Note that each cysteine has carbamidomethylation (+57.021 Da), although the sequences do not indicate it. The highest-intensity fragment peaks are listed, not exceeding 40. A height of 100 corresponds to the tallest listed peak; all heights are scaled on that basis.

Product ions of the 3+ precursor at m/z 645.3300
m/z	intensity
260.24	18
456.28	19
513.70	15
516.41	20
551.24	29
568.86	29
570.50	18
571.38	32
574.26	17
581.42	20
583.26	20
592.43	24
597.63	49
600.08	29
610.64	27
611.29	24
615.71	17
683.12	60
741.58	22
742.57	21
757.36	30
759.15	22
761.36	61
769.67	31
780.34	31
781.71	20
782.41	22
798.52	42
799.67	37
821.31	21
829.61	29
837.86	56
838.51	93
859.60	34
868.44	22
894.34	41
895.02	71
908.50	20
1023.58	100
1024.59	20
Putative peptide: (+27.99)-GYIHYVFDLGNGPNVIK [likely, 75%] / anything else [unlikely, 25%]
Matched peaks:
  1023.58 b8
  761.36 b6
  683.12 b12²⁺
  837.86 b15²⁺
  597.63 b10²⁺
  798.52 y8
  894.34 b16²⁺
  568.86 b9²⁺
  741.58 y7
  908.50 b7
  1024.59 b8 isotope
  456.28 y9²⁺ or y4-NH3
  570.50 y5
  260.24 y2
  513.70 y10²⁺

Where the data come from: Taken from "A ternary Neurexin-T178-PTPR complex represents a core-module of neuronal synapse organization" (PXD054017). The study covers Mus musculus and Rattus norvegicus. Sample conditions: material: brain membrane fraction; treatment: affinity purification with anti-NRX3; method: Orbitrap Elite, CID top10. Digest: trypsin. Frag. method: CID. MS2 resolution: low (0.5 m/z tolerance).